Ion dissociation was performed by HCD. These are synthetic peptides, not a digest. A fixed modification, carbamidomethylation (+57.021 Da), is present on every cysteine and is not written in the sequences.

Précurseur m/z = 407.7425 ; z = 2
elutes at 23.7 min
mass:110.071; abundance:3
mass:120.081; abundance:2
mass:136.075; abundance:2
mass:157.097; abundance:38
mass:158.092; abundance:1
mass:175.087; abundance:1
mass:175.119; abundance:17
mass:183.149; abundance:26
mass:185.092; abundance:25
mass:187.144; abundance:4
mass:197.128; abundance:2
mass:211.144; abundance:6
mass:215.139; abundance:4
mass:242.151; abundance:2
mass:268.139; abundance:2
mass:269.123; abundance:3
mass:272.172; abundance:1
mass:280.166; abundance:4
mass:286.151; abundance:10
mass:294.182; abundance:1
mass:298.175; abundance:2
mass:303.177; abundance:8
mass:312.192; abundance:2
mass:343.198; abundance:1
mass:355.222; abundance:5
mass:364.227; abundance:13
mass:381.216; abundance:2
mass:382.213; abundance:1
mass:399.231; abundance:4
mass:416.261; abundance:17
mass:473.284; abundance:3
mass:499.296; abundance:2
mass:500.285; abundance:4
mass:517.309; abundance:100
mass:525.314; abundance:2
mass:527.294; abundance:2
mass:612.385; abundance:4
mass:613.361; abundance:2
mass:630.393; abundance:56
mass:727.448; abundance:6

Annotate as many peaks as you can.
157.10: a2, 158.09: y1-NH3, 175.12: y1, 183.15: int. PI-CO, 185.09: b2, 187.14: int. IT-CO, 197.13: int. IT-H2O, 211.14: int. PI, 215.14: int. IT, 242.15: int. IQ, 280.17: b3-H2O, 286.15: y2-NH3, 294.18: int. PIT-H2O, 298.18: b3, 303.18: y2, 312.19: int. PIT, 343.20: int. TIQ, 355.22: y6-H2O^2, 364.23: y6^2, 381.22: b4-H2O, 416.26: y3, 499.30: y4-H2O, 500.29: y4-NH3, 517.31: y4, 612.39: y5-H2O, 613.36: y5-NH3, 630.39: y5, 727.45: y6

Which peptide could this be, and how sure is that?
SPITIQR, probability 99%

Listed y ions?
y1, y2, y3, y4, y5 and y6.

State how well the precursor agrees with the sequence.
The theoretical m/z is 407.7427, which gives an error of -0.5 ppm.

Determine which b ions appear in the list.
b2 and b3.